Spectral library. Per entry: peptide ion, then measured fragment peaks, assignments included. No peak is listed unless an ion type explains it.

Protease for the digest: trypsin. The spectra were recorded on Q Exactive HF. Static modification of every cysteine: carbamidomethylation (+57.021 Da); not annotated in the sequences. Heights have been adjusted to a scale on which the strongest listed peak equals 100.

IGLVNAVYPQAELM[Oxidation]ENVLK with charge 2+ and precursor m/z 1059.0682
147.111 / 6 "y1"; 171.113 / 6 "b2"; 260.195 / 7 "y2";
284.195 / 30 "b3"; 285.155 / 39 "VNA internal"; 297.155 / 7 "PQA internal";
384.222 / 6 "GLVN internal"; 398.237 / 5 "LVNA internal"; 426.195 / 5 "PQAE internal";
480.277 / 17 "b5-NH3"; 497.306 / 6 "b5"; 539.277 / 6 "PQAEL internal";
551.317 / 13 "b6-NH3"; 568.341 / 18 "b6"; 667.413 / 6 "b7";
1223.660 / 73 "y11-CH4SO"; 1287.657 / 100 "y11"; 1450.716 / 53 "y12";
1485.784 / 15 "y13-CH4SO"; 1549.780 / 20 "y13"; 1620.820 / 5 "y14";
1670.869 / 7 "y15-CH4SO"
Chance of being right: 99%

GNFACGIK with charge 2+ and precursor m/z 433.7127
84.081 / 92 "imm(K-NH3)"; 86.097 / 100 "imm(L/I)"; 87.056 / 8 "imm(N)";
120.081 / 67 "imm(F)"; 129.102 / 57 "y1-H2O"; 130.086 / 28 "y1-NH3";
133.043 / 6 "imm(C(cam))"; 147.113 / 43 "y1"; 155.045 / 17 "b2-NH3";
172.071 / 31 "b2"; 260.196 / 3 "y2"; 289.096 / 8 "ACG internal";
302.111 / 6 "b3-NH3"; 317.221 / 12 "y3"; 331.144 / 9 "CGI internal";
477.248 / 33 "y4"; 548.285 / 28 "y5"; 695.348 / 8 "y6"
Chance of being right: 99%

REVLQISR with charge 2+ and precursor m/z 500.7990
72.081 / 40 "imm(V)"; 84.045 / 8 "imm(E-H2O)"; 86.097 / 100 "imm(L/I)";
101.071 / 7 "imm(Q)"; 102.055 / 5 "imm(E)"; 112.087 / 5 "imm(R-NH3)";
157.109 / 3 "y1-H2O"; 158.092 / 4 "y1-NH3"; 175.119 / 19 "y1";
245.125 / 4 "y2-NH3"; 491.788 / 4 "parent-H2O²⁺"; 492.287 / 21 "parent-NH3²⁺";
626.361 / 17 "b5"; 739.448 / 8 "b6"; 844.490 / 3 "y7"
Chance of being right: 95%

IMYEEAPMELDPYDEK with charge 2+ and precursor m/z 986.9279
136.075 / 22 "imm(Y)"; 147.113 / 3 "y1"; 217.136 / 27 "a2";
245.131 / 22 "b2"; 258.144 / 5 "y2-H2O"; 265.119 / 11 "YE-CO internal";
267.114 / 10 "MY-CO internal"; 276.154 / 4 "y2"; 293.112 / 22 "YE internal";
295.111 / 3 "MY internal"; 330.129 / 6 "EEA internal"; 358.143 / 6 "PME internal";
376.149 / 4 "DPY internal"; 391.183 / 6 "y3"; 408.190 / 4 "b3";
422.154 / 16 "YEE internal"; 493.191 / 11 "YEEA internal"; 505.192 / 6 "PYDE internal";
537.236 / 4 "b4"; 553.193 / 6 "MYEE internal"; 586.253 / 27 "PMELD internal";
633.286 / 4 "y5-H2O"; 651.297 / 100 "y5"; 766.324 / 11 "y6";
879.404 / 5 "y7"; 1008.439 / 4 "y8"; 1139.499 / 3 "y9";
1218.513 / 4 "y10-H2O"; 1236.544 / 70 "y10"; 1307.573 / 21 "y11";
1436.602 / 6 "y12"
Chance of being right: 99%

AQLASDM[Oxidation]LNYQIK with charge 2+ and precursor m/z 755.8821
104.053 / 6 "imm(M)"; 129.103 / 29 "y1-H2O"; 130.086 / 8 "y1-NH3";
136.076 / 54 "imm(Y)"; 147.113 / 23 "y1"; 183.076 / 24 "b2-NH3";
200.103 / 100 "b2"; 260.197 / 6 "y2"; 313.186 / 33 "b3";
665.365 / 14 "y5"; 778.440 / 5 "y6"; 1063.536 / 21 "y9-CH4SO";
1123.513 / 21 "b10"; 1127.532 / 20 "y9"; 1134.570 / 8 "y10-CH4SO";
1198.564 / 20 "y10"
Chance of being right: 99%